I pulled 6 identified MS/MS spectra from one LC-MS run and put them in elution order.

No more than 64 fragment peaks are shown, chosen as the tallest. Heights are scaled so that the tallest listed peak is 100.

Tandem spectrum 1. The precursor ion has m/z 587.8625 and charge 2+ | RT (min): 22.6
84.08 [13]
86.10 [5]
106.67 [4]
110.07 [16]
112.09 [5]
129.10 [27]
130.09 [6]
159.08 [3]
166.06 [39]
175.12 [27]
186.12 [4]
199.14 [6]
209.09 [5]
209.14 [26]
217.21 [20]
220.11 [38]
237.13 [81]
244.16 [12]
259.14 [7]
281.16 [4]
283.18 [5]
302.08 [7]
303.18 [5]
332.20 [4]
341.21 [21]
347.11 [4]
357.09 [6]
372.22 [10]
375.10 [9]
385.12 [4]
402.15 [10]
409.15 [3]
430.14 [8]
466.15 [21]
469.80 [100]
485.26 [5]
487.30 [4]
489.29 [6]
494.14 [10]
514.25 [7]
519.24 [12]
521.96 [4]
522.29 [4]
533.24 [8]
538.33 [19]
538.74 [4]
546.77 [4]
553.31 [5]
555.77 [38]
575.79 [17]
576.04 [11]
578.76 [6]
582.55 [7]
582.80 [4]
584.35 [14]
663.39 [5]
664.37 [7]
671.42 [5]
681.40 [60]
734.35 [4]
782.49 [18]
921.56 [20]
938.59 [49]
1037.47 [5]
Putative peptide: VHPAVVIRQR - 98%
Measured neutral mass: 1173.710 Da
Peak labels: 86.10 (imm. L/I), 110.07 (imm. H), 112.09 (imm. R-NH3), 175.12 (y(1)), 209.14 (a(2)), 237.13 (b(2)), 303.18 (y(2)), 469.80 (y(8)²⁺), 538.33 (y(9)²⁺), 671.42 (y(5)), 921.56 (y(8)-NH3), 938.59 (y(8))

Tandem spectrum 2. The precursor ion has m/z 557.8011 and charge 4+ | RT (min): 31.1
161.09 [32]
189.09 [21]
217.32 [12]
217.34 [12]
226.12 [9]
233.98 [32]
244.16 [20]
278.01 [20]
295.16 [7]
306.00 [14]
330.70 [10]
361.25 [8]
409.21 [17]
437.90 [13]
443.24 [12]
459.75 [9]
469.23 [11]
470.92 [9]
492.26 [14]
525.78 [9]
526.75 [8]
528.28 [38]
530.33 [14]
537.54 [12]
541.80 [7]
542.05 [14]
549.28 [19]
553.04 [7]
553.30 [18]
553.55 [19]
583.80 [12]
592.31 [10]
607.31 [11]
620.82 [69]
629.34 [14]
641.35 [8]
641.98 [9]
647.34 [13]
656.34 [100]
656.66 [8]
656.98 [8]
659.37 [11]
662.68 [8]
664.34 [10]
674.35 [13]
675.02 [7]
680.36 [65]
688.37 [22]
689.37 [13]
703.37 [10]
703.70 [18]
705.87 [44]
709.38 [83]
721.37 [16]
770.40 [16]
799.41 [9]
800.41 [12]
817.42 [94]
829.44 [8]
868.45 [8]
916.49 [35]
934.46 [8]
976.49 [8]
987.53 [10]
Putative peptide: RTGQPM[+15.9949]IHIYLDKETGKPK - 90%
Measured neutral mass: 2227.175 Da
Peak labels: 244.16 (y(2)), 443.24 (b(4)), 469.23 (b(8)²⁺), 525.78 (b(9)²⁺), 530.33 (y(5)), 553.30 (parent-H2O⁴⁺), 553.55 (parent-NH3⁴⁺), 607.31 (b(10)²⁺), 659.37 (y(6)), 721.37 (b(12)²⁺), 800.41 (b(7))
Probably mixed in: TSFRPVEVAGQHGGRSAETLK (4+, m/z 557.54): 189.09 (b(2)), 361.25 (y(3)), 492.26 (b(4)), 688.37 (b(6)), 817.42 (b(7)), 916.49 (b(8)), 987.53 (b(9))

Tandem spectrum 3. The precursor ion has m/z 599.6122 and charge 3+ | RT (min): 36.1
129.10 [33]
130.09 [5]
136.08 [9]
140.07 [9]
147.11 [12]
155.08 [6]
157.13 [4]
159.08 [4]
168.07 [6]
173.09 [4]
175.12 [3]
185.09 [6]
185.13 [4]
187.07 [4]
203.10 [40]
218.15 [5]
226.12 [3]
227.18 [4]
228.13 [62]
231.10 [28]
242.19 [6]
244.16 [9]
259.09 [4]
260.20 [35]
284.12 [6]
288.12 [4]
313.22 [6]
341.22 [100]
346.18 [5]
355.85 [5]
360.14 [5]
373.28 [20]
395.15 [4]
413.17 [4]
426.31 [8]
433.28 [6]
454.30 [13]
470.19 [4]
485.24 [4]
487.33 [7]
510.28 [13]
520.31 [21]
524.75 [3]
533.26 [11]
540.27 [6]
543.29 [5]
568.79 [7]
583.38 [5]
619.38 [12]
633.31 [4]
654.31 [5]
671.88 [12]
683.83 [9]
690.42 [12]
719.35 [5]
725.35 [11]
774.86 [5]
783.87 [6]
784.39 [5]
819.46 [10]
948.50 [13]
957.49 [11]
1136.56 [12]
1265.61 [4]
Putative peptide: TEEATEGMEEAVSSKAK - 99%
Measured neutral mass: 1795.815 Da
Peak labels: 129.10 (y(1)-H2O), 130.09 (y(1)-NH3), 147.11 (y(1)), 203.10 (a(2)), 218.15 (y(2)), 231.10 (b(2)), 288.12 (internal-TEG), 360.14 (b(3)), 413.17 (b(4)-H2O), 433.28 (y(4)), 520.31 (y(5)), 568.79 (y(11)²⁺), 619.38 (y(6)), 633.31 (y(12)²⁺), 683.83 (y(13)²⁺), 690.42 (y(7)), 719.35 (y(14)²⁺), 774.86 (y(15)-H2O²⁺), 783.87 (y(15)²⁺), 819.46 (y(8)), 948.50 (y(9)), 1136.56 (y(11)), 1265.61 (y(12))

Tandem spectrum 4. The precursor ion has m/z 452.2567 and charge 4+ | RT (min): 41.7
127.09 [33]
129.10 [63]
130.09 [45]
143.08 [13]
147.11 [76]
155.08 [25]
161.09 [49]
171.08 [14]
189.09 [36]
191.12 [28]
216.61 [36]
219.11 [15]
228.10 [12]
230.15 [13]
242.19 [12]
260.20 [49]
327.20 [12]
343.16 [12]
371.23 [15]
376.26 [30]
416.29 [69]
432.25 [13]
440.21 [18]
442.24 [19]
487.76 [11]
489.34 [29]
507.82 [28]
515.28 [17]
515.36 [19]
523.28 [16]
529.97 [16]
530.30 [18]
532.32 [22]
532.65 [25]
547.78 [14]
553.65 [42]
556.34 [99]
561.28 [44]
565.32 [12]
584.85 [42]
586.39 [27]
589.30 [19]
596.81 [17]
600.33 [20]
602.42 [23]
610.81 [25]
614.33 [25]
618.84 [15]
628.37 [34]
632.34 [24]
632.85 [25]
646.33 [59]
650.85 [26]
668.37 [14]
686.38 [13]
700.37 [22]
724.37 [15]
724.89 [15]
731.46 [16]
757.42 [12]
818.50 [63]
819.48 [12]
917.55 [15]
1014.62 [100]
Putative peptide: FAVRDM[+15.9949]RQTVAVGVIK - 99%
Measured neutral mass: 1804.998 Da
Peak labels: 129.10 (y(1)-H2O), 130.09 (y(1)-NH3), 147.11 (y(1)), 191.12 (a(2)), 219.11 (b(2)), 242.19 (y(2)-H2O), 260.20 (y(2)), 327.20 (internal-VAVG), 416.29 (y(4)), 442.24 (internal-AVRD), 515.36 (y(5)), 529.97 (y(14)³⁺), 530.30 (y(14)³⁺ iso1), 553.65 (y(15)³⁺), 561.28 (b(9)²⁺), 586.39 (y(6)), 589.30 (b(5)), 610.81 (b(10)²⁺), 646.33 (b(11)²⁺), 724.37 (b(13)²⁺)

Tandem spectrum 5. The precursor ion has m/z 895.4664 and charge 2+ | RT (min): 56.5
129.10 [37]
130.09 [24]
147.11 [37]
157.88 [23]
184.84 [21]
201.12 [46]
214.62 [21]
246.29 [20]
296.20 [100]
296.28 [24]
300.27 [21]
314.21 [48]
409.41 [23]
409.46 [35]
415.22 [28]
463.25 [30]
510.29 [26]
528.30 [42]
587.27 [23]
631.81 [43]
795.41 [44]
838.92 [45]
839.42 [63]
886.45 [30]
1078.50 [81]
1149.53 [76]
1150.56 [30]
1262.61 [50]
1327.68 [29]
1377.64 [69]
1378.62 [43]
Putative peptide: ISLVDLAGSERADSTGAK - 99%
Measured neutral mass: 1788.918 Da
Peak labels: 129.10 (y(1)-H2O), 130.09 (y(1)-NH3), 147.11 (y(1)), 201.12 (b(2)), 296.20 (b(3)-H2O), 314.21 (b(3)), 463.25 (y(5)), 510.29 (b(5)-H2O), 528.30 (b(5)), 631.81 (y(13)²⁺), 795.41 (y(16)²⁺), 838.92 (y(17)²⁺), 839.42 (y(17)²⁺ iso1), 886.45 (parent-H2O²⁺), 1078.50 (y(11)), 1149.53 (y(12)), 1262.61 (y(13)), 1327.68 (b(13)), 1377.64 (y(14))

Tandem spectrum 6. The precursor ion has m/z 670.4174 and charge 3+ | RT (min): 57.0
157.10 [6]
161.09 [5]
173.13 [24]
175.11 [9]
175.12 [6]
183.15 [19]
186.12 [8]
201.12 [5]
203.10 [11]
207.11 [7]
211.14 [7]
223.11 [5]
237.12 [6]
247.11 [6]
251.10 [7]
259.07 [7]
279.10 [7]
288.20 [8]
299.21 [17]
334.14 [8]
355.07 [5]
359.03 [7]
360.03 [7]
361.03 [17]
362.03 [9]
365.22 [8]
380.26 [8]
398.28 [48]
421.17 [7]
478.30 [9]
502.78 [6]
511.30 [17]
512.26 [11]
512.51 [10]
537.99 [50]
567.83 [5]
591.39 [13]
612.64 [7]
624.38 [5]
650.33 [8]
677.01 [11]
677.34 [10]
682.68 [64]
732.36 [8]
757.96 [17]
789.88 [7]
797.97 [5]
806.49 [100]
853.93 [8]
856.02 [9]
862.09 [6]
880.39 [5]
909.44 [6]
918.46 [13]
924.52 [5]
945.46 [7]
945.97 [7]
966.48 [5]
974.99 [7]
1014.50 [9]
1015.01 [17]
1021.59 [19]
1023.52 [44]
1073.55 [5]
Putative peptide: LGKVPPAVIIPPAAPLSGRR - 90%
Measured neutral mass: 2008.230 Da
Peak labels: 175.12 (y(1)), 299.21 (b(3)), 365.22 (internal-VPPA), 380.26 (b(4)-H2O), 398.28 (b(4)), 478.30 (b(5)-NH3), 502.78 (y(10)-NH3²⁺), 511.30 (y(10)²⁺), 567.83 (y(11)²⁺), 591.39 (internal-PPAVII), 624.38 (y(12)²⁺), 757.96 (y(15)²⁺), 797.97 (y(16)-NH3²⁺), 806.49 (y(16)²⁺), 856.02 (y(17)²⁺), 1021.59 (y(10))

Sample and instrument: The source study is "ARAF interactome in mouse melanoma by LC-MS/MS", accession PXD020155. The analysed material came from Mus musculus. Conditions of this sample: strain: NRAS-mutated mouse melanoma cells; material: cultured melanoma cells; medium: HAM F-12 with 10% fetal bovine serum; extract: anti-ARAF immunoprecipitation, on-bead tryptic digest. Proteolysis: trypsin. Recorded with HCD fragmentation (instrument: Q Exactive HF-X).